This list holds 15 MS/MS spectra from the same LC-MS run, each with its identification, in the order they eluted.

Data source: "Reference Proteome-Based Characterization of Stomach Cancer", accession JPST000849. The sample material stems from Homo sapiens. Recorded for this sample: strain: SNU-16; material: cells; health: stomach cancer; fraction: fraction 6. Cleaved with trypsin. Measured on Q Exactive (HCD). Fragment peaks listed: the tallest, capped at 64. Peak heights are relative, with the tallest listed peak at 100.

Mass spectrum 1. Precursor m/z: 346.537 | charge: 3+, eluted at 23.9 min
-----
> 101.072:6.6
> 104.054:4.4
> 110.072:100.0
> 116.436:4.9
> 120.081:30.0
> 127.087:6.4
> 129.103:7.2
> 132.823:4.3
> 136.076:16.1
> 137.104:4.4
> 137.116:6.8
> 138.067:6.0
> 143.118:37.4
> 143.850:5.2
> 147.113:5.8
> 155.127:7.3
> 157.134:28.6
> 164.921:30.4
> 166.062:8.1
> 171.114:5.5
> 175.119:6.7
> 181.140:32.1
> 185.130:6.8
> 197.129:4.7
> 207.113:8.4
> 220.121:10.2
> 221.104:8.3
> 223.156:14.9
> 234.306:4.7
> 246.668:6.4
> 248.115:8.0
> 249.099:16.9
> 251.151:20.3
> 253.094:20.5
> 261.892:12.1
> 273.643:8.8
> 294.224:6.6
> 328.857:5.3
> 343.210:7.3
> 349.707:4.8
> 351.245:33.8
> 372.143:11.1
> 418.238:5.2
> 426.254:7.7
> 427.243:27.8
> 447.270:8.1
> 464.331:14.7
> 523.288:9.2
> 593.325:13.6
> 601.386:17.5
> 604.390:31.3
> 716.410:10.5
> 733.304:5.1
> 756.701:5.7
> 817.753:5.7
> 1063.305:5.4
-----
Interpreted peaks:
181.140	y1
294.224	y2
351.245	y3
464.331	y4
601.386	y5
716.410	y6
427.243	y7^2
185.130	b2
349.707	y6-H2O^2
418.238	y7-H2O^2
157.134	a2
110.072	immonium H
Putative peptide: ALHDHLGLR(+6)
Posterior probability: 99%
Molecular formula: C39[13C]6H74N16O12
Cleavages seen: 7 of 8
From protein: Long-chain fatty acid transport protein 2 (SLC27A2, O14975)

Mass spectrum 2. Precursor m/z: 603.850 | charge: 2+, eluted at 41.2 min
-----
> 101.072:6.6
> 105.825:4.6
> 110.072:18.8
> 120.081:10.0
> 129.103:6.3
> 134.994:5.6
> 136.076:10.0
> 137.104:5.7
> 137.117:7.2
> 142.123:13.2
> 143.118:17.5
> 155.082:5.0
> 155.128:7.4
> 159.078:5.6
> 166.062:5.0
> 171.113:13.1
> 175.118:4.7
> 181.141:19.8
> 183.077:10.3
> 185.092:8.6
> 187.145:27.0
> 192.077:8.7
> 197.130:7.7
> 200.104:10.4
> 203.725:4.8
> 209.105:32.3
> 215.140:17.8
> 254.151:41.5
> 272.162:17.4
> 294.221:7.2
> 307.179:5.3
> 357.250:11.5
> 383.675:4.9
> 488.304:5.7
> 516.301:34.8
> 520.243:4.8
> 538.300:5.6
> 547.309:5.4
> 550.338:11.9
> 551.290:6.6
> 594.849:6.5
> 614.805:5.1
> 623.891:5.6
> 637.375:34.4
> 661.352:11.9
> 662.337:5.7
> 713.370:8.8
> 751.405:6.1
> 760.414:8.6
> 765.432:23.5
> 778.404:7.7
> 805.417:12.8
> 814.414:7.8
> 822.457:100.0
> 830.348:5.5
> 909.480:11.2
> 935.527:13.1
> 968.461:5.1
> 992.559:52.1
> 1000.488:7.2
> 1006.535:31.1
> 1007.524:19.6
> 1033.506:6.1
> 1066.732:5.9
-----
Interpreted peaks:
181.141	y1
294.221	y2
550.338	y5
637.375	y6
765.432	y7
822.457	y8
935.527	y9
992.559	y10
547.309	y11^2
215.140	b2
272.162	b3
805.417	y8-NH3
538.300	y11-H2O^2
197.130	b2-H2O
254.151	b3-H2O
187.145	a2
594.849	p-H2O^2
143.118	internal-GL-CO
159.078	internal-TG
171.113	internal-GL
101.072	immonium Q
Putative peptide: LTGLGQSNAALR(+6)
Posterior probability: 99%
Molecular formula: C44[13C]6H89N17O17
Cleavages seen: 9 of 11
From protein: Golgin subfamily A member 3 (GOLGA3, Q08378)

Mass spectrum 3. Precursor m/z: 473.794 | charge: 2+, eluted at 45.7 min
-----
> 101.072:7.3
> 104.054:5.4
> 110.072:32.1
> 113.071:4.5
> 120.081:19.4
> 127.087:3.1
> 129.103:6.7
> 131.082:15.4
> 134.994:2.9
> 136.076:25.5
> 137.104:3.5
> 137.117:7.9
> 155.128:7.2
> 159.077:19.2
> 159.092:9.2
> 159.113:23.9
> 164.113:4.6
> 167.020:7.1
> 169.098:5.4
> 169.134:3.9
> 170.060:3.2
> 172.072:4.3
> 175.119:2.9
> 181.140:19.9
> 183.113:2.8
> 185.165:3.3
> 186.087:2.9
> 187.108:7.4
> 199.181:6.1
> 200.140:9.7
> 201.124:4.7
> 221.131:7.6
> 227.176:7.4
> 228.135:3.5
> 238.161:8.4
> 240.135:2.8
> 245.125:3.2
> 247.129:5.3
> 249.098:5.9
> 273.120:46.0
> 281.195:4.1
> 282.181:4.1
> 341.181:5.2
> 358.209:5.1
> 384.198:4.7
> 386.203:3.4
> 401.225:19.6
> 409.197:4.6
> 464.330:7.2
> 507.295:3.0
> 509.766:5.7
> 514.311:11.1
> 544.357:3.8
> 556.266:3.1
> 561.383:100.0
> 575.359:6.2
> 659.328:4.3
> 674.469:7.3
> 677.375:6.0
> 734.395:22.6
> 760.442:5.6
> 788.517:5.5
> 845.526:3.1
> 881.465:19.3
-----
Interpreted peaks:
181.140	y1
464.330	y4
561.383	y5
281.195	y5^2
674.469	y6
788.517	y7
845.526	y8
159.077	b2
273.120	b3
386.203	b4
164.113	y1-NH3
544.357	y5-NH3
131.082	a2
245.125	a3
358.209	a4
282.181	internal-IPA
Putative peptide: TGNIPALVR(+6)
Posterior probability: 99%
Molecular formula: C35[13C]6H73N13O12
Cleavages seen: 6 of 8
From protein: Exportin-2 (CSE1L, P55060)

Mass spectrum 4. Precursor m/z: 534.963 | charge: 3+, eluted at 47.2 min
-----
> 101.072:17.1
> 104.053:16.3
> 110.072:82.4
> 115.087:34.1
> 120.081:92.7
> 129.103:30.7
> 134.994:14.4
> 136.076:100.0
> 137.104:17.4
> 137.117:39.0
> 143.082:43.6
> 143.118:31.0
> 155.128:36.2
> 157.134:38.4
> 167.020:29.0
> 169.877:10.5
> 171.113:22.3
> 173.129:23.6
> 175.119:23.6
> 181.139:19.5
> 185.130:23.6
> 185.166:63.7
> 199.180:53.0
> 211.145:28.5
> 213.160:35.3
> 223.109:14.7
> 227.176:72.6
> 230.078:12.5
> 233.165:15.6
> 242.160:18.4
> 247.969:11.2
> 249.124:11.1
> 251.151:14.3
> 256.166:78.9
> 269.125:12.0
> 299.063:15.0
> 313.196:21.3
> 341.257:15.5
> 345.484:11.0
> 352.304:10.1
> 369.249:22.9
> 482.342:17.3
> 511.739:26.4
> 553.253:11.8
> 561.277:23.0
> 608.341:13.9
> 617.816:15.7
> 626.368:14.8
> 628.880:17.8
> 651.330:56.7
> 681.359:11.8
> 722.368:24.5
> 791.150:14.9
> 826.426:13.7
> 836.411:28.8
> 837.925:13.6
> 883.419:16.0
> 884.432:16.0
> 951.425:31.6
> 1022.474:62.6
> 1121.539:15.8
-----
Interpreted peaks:
155.128	y1
242.160	y2
313.196	y3
651.330	y7
722.368	y8
836.411	y9
951.425	y10
1022.474	y11
511.739	y11^2
1121.539	y12
561.277	y12^2
617.816	y13^2
143.082	b2
256.166	b3
369.249	b4
482.342	b5
681.359	b15^2
137.117	y1-H2O
115.087	a2
341.257	a4
110.072	immonium H
Putative peptide: AALILVADNAGGSHASK(+8)
Posterior probability: 99%
Molecular formula: C62[13C]6H115N19[15N]2O23
Cleavages seen: 12 of 16
From protein: Interferon regulatory factor 2-binding protein 2 (IRF2BP2, Q7Z5L9)

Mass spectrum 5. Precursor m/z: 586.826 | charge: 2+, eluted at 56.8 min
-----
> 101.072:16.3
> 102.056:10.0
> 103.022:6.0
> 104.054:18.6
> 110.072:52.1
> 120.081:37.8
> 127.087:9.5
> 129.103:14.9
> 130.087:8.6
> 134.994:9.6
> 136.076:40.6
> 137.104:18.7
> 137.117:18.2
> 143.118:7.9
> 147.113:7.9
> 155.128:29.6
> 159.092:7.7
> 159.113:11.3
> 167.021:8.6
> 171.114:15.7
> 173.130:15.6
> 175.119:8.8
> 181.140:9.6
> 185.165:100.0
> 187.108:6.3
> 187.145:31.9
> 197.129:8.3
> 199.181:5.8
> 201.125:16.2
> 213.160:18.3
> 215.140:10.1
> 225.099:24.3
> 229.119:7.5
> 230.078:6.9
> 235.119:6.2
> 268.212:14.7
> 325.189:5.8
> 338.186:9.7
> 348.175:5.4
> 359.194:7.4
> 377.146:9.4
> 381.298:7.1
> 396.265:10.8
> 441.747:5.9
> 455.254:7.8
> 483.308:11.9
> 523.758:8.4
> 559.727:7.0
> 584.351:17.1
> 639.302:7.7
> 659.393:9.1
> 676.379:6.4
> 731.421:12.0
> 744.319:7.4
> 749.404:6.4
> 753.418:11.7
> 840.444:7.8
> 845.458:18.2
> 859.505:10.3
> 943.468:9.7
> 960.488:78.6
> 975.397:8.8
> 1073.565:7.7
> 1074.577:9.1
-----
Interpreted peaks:
155.128	y1
268.212	y2
396.265	y3
483.308	y4
584.351	y5
731.421	y6
845.458	y7
960.488	y8
1073.565	y9
213.160	b2
137.117	y1-H2O
943.468	y8-NH3
185.165	a2
377.146	internal-DNF
101.072	immonium Q
120.081	immonium F
1074.577	y9+i
Putative peptide: VIDNFTSQLK(+8)
Posterior probability: 99%
Molecular formula: C46[13C]6H85N11[15N]2O17
Cleavages seen: 9 of 9
From protein: CAP-Gly domain-containing linker protein 1 (CLIP1, P30622)

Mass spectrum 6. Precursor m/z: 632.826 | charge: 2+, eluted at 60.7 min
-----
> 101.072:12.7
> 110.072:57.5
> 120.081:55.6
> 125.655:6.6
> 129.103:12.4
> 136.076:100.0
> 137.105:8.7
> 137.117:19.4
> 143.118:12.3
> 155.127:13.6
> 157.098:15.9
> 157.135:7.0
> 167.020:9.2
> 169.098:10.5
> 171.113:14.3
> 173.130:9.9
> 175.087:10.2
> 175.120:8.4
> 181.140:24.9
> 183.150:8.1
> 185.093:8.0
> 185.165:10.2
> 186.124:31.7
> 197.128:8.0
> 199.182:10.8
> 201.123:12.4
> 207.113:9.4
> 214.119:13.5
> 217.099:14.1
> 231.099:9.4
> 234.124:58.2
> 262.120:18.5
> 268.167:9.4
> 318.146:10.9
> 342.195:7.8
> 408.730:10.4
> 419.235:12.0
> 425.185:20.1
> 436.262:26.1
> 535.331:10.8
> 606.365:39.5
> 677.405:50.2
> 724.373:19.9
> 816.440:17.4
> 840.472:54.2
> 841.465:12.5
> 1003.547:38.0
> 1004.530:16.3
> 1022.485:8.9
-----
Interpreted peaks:
181.140	y1
436.262	y4
535.331	y5
268.167	y5^2
606.365	y6
677.405	y7
840.472	y8
1003.547	y9
262.120	b2
425.185	b3
419.235	y4-NH3
234.124	a2
143.118	internal-AV-CO
157.098	internal-PS-CO
171.113	internal-AV
185.093	internal-PS
197.128	internal-VP
120.081	immonium F
136.076	immonium Y
Putative peptide: NFYYAAVPSAR(+6)
Posterior probability: 99%
Molecular formula: C53[13C]6H83N15O16
Cleavages seen: 7 of 10
From protein: Polypeptide N-acetylgalactosaminyltransferase 2 (GALNT2, Q10471)

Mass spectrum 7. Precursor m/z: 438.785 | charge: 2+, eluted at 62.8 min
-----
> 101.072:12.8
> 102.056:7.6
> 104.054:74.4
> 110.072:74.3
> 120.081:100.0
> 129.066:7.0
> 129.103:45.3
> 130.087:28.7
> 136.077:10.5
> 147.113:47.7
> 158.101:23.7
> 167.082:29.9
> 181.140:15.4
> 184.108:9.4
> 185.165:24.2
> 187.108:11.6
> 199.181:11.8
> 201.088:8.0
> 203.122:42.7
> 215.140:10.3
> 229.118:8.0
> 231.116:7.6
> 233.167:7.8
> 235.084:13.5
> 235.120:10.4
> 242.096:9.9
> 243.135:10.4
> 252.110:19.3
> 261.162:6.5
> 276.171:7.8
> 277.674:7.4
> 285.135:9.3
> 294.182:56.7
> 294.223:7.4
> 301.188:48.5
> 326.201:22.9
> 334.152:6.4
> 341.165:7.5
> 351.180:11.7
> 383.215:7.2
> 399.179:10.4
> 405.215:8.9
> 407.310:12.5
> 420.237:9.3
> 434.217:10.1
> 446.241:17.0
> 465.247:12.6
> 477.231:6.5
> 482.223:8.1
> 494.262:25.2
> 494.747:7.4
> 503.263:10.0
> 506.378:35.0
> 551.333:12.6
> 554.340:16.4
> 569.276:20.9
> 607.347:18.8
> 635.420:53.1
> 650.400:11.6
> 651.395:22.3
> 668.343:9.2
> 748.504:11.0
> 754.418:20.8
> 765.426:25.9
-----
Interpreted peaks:
181.140	y1
294.223	y2
407.310	y3
506.378	y4
635.420	y5
748.504	y6
129.066	b2
101.072	a2
102.056	immonium E
Putative peptide: GAIEVLIR(+6)
Posterior probability: 90%
Molecular formula: C33[13C]6H71N11O11
Cleavages seen: 6 of 7
From protein: RNA-binding protein 25 (RBM25, P49756)

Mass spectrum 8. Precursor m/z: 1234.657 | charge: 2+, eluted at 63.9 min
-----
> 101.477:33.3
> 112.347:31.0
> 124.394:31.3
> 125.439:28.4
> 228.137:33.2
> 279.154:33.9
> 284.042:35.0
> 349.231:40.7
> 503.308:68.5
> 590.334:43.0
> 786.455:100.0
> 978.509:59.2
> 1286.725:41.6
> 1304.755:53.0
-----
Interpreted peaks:
349.231	y3
503.308	y5
590.334	y6
786.455	y8
1304.755	y13
978.509	y20^2
228.137	b2
1286.725	y13-H2O
Putative peptide: NLSPTPASPNQGPPPQVPVSPGPPK(+8)
Posterior probability: 90%
Molecular formula: C104[13C]6H174N28[15N]2O34
Cleavages seen: 7 of 24
From protein: Endoplasmic reticulum junction formation protein lunapark (LNPK, Q9C0E8)

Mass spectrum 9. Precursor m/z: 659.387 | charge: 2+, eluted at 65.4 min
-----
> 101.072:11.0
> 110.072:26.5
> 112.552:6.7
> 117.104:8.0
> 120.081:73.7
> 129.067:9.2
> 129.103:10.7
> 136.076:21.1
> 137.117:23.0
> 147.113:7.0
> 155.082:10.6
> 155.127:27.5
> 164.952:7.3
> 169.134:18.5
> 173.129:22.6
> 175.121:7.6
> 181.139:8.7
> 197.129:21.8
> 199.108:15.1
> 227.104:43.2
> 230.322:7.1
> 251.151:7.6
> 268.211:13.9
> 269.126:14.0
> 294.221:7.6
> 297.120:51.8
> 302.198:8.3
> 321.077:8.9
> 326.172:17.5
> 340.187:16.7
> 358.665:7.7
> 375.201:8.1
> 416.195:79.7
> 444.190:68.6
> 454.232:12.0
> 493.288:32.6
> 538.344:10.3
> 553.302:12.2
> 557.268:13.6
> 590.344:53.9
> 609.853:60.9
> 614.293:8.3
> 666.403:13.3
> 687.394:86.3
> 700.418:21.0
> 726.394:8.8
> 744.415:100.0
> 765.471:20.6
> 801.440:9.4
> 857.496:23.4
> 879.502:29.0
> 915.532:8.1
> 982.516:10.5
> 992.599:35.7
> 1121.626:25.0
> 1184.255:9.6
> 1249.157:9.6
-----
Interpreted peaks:
155.127	y1
268.211	y2
538.344	y5
666.403	y6
765.471	y7
992.599	y9
609.853	y11^2
197.129	b2
326.172	b3
553.302	b5
137.117	y1-H2O
169.134	a2
340.187	internal-PEL
454.232	internal-PELN
101.072	immonium Q
Putative peptide: VPELNVQNGVLK(+8)
Posterior probability: 99%
Molecular formula: C52[13C]6H100N14[15N]2O18
Cleavages seen: 8 of 11
From protein: Splicing factor 3B subunit 1 (SF3B1, O75533)

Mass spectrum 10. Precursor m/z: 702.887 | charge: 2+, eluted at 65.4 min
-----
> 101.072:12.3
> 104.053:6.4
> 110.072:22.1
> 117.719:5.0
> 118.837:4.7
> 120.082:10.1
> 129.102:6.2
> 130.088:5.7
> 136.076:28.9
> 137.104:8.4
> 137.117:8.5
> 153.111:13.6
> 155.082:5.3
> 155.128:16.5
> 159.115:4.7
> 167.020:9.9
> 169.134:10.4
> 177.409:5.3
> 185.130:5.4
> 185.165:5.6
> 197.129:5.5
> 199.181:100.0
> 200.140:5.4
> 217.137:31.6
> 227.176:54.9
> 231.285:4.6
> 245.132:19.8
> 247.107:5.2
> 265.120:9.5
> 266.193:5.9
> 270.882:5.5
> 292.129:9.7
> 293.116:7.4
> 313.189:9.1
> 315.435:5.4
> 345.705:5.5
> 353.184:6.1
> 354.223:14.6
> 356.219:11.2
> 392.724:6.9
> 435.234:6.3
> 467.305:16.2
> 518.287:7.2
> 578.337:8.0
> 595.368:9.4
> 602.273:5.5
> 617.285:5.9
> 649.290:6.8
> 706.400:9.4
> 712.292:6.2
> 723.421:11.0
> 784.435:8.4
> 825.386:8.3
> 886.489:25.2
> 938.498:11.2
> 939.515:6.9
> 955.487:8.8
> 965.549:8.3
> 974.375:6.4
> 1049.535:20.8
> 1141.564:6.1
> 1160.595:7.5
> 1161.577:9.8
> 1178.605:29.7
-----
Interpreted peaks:
155.128	y1
354.223	y3
467.305	y4
595.368	y5
723.421	y6
886.489	y7
1178.605	y9
227.176	b2
356.219	b3
137.117	y1-H2O
578.337	y5-NH3
706.400	y6-NH3
435.234	y7-NH3^2
1160.595	y9-H2O
1161.577	y9-NH3
199.181	a2
185.130	internal-LA
265.120	internal-EY-CO
292.129	internal-YQ
293.116	internal-EY
313.189	internal-QLA
101.072	immonium Q
136.076	immonium Y
Putative peptide: LIEYYQQLAQK(+8)
Posterior probability: 99%
Molecular formula: C59[13C]6H101N13[15N]2O19
Cleavages seen: 8 of 10
From protein: Dynactin subunit 4 (DCTN4, Q9UJW0)

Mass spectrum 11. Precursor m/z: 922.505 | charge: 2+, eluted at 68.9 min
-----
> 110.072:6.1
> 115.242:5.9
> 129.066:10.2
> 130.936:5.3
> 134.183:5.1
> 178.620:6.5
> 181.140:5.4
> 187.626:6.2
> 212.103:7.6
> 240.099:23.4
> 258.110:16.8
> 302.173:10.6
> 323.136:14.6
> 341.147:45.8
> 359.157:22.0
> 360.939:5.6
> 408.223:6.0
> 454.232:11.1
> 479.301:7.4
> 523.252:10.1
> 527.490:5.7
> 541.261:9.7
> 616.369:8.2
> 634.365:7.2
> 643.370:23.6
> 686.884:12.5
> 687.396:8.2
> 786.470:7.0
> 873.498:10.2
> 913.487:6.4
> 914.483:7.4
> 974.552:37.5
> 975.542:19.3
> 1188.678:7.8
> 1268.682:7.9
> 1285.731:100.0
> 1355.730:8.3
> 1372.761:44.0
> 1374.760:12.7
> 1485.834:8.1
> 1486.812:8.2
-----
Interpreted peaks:
181.140	y1
479.301	y4
616.369	y5
786.470	y7
873.498	y8
974.552	y9
1188.678	y11
1285.731	y12
643.370	y12^2
1372.761	y13
686.884	y13^2
1485.834	y14
258.110	b2
359.157	b3
634.365	y12-H2O^2
1355.730	y13-NH3
240.099	b2-H2O
341.147	b3-H2O
454.232	b4-H2O
541.261	b5-H2O
913.487	p-H2O^2
302.173	internal-TLS
110.072	immonium H
Putative peptide: EQTLSPTITSGLHNIAR(+6)
Posterior probability: 99%
Molecular formula: C72[13C]6H132N24O27
Cleavages seen: 11 of 16
From protein: Protein transport protein Sec31A (SEC31A, O94979)

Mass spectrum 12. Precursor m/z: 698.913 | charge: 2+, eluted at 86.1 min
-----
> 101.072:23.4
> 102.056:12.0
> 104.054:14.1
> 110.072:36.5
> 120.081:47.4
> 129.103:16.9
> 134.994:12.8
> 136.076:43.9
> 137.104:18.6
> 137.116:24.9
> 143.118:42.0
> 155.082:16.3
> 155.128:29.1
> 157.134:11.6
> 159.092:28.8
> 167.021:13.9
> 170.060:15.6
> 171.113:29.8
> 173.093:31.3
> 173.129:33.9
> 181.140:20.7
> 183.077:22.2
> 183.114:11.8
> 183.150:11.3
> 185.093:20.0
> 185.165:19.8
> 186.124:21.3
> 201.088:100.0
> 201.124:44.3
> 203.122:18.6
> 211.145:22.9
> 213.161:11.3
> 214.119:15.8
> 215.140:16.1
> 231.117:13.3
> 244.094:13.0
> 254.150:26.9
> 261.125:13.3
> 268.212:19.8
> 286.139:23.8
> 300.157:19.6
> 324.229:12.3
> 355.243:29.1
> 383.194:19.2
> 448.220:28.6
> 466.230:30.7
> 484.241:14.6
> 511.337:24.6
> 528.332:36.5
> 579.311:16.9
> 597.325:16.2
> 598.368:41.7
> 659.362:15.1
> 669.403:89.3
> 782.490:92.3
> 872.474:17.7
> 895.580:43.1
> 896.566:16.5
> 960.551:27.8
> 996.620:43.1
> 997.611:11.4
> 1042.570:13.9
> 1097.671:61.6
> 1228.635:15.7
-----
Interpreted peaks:
155.128	y1
268.212	y2
355.243	y3
511.337	y5
598.368	y6
669.403	y7
782.490	y8
895.580	y9
996.620	y10
1097.671	y11
201.088	b2
300.157	b3
137.116	y1-H2O
183.077	b2-H2O
383.194	b4-H2O
484.241	b5-H2O
597.325	b6-H2O
102.056	a1
173.093	a2
143.118	internal-AV-CO
171.113	internal-AV
173.129	internal-VT-CO
183.114	internal-VT-H2O
201.124	internal-VT
215.140	internal-TL
Putative peptide: EAVTTLIASGVSIK(+8)
Posterior probability: 99%
Molecular formula: C55[13C]6H109N13[15N]2O21
Cleavages seen: 11 of 13
From protein: Calcium-transporting ATPase type 2C member 1 (ATP2C1, P98194)

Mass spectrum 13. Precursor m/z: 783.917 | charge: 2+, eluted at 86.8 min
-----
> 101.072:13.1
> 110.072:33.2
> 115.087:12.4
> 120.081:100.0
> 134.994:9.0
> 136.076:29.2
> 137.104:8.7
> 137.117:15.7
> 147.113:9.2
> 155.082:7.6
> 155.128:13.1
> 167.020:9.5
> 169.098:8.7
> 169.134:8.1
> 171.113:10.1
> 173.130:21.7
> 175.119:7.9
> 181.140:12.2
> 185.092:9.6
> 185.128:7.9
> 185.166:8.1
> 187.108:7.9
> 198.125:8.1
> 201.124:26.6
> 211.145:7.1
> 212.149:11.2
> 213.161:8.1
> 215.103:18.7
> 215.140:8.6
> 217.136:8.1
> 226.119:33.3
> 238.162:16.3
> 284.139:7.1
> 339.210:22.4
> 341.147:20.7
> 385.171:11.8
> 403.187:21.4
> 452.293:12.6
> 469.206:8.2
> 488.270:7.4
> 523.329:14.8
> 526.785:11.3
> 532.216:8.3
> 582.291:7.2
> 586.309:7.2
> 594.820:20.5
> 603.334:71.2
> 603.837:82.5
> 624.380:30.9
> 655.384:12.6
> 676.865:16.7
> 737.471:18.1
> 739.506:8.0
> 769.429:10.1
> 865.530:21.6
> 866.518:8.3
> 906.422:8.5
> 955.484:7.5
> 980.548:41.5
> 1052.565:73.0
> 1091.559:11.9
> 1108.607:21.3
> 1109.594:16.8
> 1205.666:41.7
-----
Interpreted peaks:
181.140	y1
238.162	y2
339.210	y3
452.293	y4
523.329	y5
624.380	y6
737.471	y7
865.530	y8
980.548	y9
1108.607	y10
1205.666	y11
603.334	y11^2
676.865	y12^2
215.103	b2
594.820	y11-NH3^2
187.108	a2
185.128	internal-AL
198.125	internal-PQ-CO
215.140	internal-LT
226.119	internal-PQ
341.147	internal-PQD
469.206	internal-PQDQ
582.291	internal-PQDQL
101.072	immonium Q
120.081	immonium F
603.837	y11^2+i
Putative peptide: VDFPQDQLTALTGR(+6)
Posterior probability: 99%
Molecular formula: C62[13C]6H109N19O23
Cleavages seen: 12 of 13
From protein: Malate dehydrogenase, mitochondrial (MDH2, P40926)

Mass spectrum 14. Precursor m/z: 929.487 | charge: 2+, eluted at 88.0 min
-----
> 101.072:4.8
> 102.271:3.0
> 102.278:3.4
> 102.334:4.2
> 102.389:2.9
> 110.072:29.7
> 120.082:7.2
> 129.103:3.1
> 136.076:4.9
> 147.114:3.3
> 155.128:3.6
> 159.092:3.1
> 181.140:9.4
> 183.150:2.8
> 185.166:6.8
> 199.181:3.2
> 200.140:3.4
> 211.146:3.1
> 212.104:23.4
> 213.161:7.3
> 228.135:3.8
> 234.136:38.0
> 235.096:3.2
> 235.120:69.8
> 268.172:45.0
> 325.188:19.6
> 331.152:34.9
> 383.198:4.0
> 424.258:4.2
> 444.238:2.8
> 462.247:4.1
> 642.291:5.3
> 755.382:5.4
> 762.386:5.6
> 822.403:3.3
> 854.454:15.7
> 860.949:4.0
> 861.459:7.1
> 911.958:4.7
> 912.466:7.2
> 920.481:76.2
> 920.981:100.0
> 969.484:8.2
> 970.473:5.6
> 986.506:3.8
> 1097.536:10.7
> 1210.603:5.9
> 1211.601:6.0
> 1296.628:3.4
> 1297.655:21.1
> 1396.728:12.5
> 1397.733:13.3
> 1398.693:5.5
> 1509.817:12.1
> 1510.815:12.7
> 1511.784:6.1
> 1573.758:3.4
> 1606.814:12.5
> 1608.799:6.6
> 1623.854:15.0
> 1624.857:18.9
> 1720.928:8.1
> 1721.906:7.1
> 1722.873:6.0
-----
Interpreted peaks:
181.140	y1
268.172	y2
383.198	y3
642.291	y5
755.382	y6
854.454	y7
969.484	y8
1097.536	y9
1297.655	y11
1396.728	y12
1509.817	y13
1623.854	y14
1720.928	y15
860.949	y15^2
235.120	b2
462.247	b4
1606.814	y14-NH3
331.152	b3-H2O
444.238	b4-H2O
986.506	b9-H2O
1573.758	b14-NH3
920.481	p-H2O^2
920.981	p-NH3^2
185.166	internal-IV-CO
200.140	internal-NI-CO
212.104	internal-PN
213.161	internal-IV
228.135	internal-NI
325.188	internal-PNI
424.258	internal-PNIV
101.072	immonium Q
110.072	immonium H
1397.733	y12+i
1510.815	y13+i
1624.857	y14+i
Putative peptide: HPNIVSLQDVLMQDSR(+6)
Posterior probability: 99%
Molecular formula: C72[13C]6H130N24O26S
Cleavages seen: 13 of 15
From protein: Cyclin-dependent kinase 1 (CDK1, P06493)

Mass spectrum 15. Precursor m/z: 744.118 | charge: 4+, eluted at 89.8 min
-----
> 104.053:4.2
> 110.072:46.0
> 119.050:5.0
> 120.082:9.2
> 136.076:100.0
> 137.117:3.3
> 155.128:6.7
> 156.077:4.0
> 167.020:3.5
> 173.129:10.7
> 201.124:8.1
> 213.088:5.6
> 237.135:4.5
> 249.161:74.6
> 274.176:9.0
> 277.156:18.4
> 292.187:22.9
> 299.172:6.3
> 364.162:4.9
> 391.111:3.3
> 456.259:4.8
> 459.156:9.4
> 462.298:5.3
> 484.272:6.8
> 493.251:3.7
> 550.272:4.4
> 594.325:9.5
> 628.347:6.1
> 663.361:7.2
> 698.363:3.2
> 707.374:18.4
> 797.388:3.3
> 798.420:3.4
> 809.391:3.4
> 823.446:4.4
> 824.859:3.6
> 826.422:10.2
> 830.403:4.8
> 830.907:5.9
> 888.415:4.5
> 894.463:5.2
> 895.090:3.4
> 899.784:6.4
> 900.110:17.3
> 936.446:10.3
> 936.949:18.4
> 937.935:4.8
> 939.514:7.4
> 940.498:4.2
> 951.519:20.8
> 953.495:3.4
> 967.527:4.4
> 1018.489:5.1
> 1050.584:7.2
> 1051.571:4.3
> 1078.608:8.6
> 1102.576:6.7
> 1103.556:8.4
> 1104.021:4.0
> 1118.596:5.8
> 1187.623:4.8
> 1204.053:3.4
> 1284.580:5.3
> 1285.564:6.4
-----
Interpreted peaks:
155.128	y1
292.187	y2
462.298	y4
823.446	y7
951.519	y9
1050.584	y10
594.325	y11^2
707.374	y13^2
830.403	y15^2
936.446	y17^2
899.784	y25^3
277.156	b2
826.422	b8
939.514	b9
1102.576	b10
137.117	y1-H2O
274.176	y2-H2O
698.363	y13-H2O^2
809.391	b8-NH3
249.161	a2
213.088	internal-PD
237.135	internal-HV
299.172	internal-IAN
364.162	internal-PEH
459.156	internal-PDMD
104.053	immonium M
110.072	immonium H
120.082	immonium F
136.076	immonium Y
830.907	y15^2+i
900.110	y25^3+i
936.949	y17^2+i
Putative peptide: YIANLGHGLYPDMDPEHVGAFVDAVHK(+8)
Posterior probability: 99%
Molecular formula: C129[13C]6H197N33[15N]2O39S
Cleavages seen: 13 of 26
From protein: Uroporphyrinogen decarboxylase (UROD, P06132)